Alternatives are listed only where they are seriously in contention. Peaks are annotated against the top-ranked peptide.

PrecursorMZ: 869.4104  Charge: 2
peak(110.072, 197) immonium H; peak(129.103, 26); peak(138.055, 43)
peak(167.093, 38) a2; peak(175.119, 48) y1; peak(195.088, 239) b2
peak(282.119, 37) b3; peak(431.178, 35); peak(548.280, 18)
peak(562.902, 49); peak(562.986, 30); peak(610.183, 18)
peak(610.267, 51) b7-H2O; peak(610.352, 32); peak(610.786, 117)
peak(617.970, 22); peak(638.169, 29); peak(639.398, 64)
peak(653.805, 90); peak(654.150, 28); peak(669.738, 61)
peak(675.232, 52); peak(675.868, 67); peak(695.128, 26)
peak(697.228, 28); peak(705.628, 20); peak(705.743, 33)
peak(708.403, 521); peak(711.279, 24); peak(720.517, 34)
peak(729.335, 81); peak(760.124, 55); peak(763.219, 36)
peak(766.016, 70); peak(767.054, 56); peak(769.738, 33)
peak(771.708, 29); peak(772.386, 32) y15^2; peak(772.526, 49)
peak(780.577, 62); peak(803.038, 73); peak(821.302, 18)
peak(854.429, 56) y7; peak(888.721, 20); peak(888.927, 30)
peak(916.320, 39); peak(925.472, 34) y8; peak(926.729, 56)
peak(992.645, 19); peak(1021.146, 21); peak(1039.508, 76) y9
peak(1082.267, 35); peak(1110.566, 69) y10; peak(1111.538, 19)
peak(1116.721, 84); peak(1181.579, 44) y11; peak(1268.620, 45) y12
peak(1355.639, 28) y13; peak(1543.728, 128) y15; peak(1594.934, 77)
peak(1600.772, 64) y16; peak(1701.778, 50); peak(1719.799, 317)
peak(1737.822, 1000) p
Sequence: HGSTSSAANASSLQTYR 0.99
PTMs: none
Calculated mass: 1736.8078 Da
Mass error: -0.9 ppm
Explained intensity: 44%
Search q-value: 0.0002
Taxon: Trypanosoma brucei
Neutral mass: 1736.806 Da
Residues the ladder does not order: S11-Y16

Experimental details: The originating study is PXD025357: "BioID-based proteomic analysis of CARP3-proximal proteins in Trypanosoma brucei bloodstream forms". organism=Trypanosoma brucei. Sample conditions: material: cells; time: bloodstream form. Digestion was done with trypsin. These spectra were measured on Q Exactive. Processing: isotope clusters collapsed and converted to charge 1; other peaks left as measured.